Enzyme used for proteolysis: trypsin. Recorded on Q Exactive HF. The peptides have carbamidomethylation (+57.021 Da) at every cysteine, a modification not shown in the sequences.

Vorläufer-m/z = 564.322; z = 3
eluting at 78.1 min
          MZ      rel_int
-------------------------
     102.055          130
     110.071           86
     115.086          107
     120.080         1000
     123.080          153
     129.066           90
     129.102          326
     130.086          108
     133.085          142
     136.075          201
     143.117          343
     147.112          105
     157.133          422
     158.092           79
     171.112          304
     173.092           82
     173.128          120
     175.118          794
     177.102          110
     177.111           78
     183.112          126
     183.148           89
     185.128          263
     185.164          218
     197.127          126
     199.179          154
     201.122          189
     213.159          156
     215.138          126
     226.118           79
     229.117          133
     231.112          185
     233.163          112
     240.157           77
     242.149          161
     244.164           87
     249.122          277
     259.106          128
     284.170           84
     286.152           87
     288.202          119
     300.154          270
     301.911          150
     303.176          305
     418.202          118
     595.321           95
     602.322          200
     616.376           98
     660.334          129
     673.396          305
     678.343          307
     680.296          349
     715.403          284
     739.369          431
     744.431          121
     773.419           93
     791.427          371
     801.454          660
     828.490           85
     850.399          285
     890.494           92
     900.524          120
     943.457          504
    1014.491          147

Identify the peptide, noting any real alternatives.
KPTTYSIVGAGSQILR
Assignment confidence: 99%

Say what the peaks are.
136.075 [imm. Y]; 158.092 [y1-NH3]; 175.118 [y1]; 288.202 [y2]; 300.154 [int PTT]; 616.376 [y5]; 660.334 [b6-H2O]; 673.396 [y6]; 678.343 [b6]; 744.431 [y7]; 773.419 [b7-H2O]; 791.427 [b7]; 801.454 [y8]; 890.494 [b8]; 900.524 [y9]

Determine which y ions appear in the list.
y1, y2, y5, y6, y7, y8 and y9.

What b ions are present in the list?
b6, b7 and b8.